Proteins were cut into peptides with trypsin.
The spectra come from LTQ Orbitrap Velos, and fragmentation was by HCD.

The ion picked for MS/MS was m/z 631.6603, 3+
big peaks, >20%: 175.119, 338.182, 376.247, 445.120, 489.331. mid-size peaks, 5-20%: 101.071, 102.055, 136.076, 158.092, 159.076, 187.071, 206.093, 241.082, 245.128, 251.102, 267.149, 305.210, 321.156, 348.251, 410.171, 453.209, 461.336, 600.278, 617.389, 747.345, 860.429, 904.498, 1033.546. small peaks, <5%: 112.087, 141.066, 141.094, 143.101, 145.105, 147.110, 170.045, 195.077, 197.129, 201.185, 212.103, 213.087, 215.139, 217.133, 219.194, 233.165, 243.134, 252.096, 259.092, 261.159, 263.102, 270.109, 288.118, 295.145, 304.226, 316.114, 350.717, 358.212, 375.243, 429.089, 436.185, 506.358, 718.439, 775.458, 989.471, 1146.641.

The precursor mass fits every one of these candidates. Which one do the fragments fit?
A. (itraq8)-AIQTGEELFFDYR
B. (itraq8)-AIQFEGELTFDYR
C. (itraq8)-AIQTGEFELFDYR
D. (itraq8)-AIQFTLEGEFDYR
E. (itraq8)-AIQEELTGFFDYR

A, i.e. (itraq8)-AIQTGEELFFDYR.

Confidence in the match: firm, 99%
What each peak is: 175.119 y1, 338.182 y2, 453.209 y3, 600.278 y4, 747.345 y5, 860.429 y6, 989.471 y7, 376.247 b1, 489.331 b2, 617.389 b3, 718.439 b4, 775.458 b5, 904.498 b6, 1033.546 b7, 1146.641 b8, 158.092 y1-NH3, 321.156 y2-NH3, 436.185 y3-NH3, 348.251 a1, 461.336 a2, 141.066 int(TG-H2O), 159.076 int(TG), 187.071 int(GE), 215.139 int(EL-CO), 233.165 int(LF-CO), 241.082 int(EE-H2O), 243.134 int(EL), 259.092 int(EE), 261.159 int(LF), 263.102 int(FD), 267.149 int(FF-CO), 270.109 int(TGE-H2O), 288.118 int(TGE), 295.145 int(FF), 316.114 int(GEE), 410.171 int(FFD), 101.071 imm(Q), 102.055 imm(E), 112.087 imm(R-NH3), 136.076 imm(Y), 305.210 cleaved tag